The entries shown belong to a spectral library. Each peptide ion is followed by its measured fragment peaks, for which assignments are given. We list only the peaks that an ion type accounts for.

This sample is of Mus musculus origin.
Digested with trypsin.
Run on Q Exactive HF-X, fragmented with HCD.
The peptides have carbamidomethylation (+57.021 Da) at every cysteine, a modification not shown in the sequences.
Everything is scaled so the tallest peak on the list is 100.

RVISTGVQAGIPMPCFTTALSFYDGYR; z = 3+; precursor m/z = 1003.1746
productMz:386.206; rel:8; label:internal TGVQ
productMz:395.204; rel:22; label:y3
productMz:405.159; rel:13; label:internal PCF
productMz:421.247; rel:10; label:b8++
productMz:456.767; rel:11; label:b9++
productMz:485.280; rel:17; label:b10++
productMz:506.208; rel:8; label:internal PCFT
productMz:510.228; rel:9; label:y4
productMz:673.293; rel:12; label:y5
productMz:713.431; rel:14; label:b7
productMz:820.367; rel:12; label:y6
productMz:841.486; rel:9; label:b8
productMz:849.387; rel:57; label:y14++
productMz:907.390; rel:39; label:y7
productMz:912.512; rel:19; label:b9
productMz:963.436; rel:20; label:y16++
productMz:969.549; rel:54; label:b10
productMz:1020.484; rel:30; label:y8
productMz:1082.633; rel:100; label:b11
productMz:1091.522; rel:22; label:y9
productMz:1192.564; rel:15; label:y10
productMz:1293.622; rel:21; label:y11
productMz:1310.719; rel:44; label:b13
productMz:1440.675; rel:12; label:y12
productMz:1697.750; rel:16; label:y14
Estimated confidence: 90%